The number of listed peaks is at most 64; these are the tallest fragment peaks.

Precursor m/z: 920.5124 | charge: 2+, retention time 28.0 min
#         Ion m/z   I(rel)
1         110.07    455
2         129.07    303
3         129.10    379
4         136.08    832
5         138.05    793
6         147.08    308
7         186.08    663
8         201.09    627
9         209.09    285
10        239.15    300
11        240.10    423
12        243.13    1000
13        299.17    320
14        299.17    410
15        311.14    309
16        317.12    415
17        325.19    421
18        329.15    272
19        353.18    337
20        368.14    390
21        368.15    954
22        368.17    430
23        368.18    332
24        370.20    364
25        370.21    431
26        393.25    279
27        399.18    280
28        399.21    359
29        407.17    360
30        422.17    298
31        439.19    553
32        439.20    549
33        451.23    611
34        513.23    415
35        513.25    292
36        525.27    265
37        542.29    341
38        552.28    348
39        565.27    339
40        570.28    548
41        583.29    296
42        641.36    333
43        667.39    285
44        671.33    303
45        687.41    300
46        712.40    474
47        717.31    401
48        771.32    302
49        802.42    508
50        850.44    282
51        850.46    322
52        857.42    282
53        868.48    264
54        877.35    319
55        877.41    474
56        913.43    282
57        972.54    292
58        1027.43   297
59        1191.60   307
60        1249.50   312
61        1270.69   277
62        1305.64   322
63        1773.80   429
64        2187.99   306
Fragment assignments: y2-H2O (243.13) | b4-H2O (368.15) | b2 (201.09) | b5-H2O (439.20) | b6 (570.28) | y7 (802.42) | internal QGAL (370.21) | internal LAN (299.17) | b6-H2O (552.28) | y5-NH3 (542.29) | b13^2 (641.36) | b3-H2O (311.14) | y6 (687.41) | y9 (972.54) | b9-H2O (850.44) | y12 (1270.69) | b3 (329.15) | b9 (868.48)
Matches:
1. EAQGALANIAVDKANLEI (0.90)
Explained intensity: 31% | Bonds covered: 7 of 17 | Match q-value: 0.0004 | From protein: HLA class II histocompatibility antigen, DR alpha chain (HLA-DRA, P01903) | Residues: 80-97 | Protein's organism: Homo sapiens | Observed mass: 1839.010 Da | Residues whose order the peaks leave open: E1-A2, G4-L6, A7-I9, A10-V11, A14-I18

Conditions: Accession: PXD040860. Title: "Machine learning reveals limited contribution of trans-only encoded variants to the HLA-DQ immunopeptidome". The sample under study is from Homo sapiens. Experimental condition: run type: fraction series; strain: IHW09060; material: HLA-homozygous B lymphoblastoid cells; medium: RPMI with 15% fetal bovine serum and sodium pyruvate; extract: HLA-DQ-bound peptides (SPVL3 antibody affinity eluate); fraction: RP-HPLC fraction 23. The peptides were not produced by a protease digestion step. Run on TripleTOF 5600.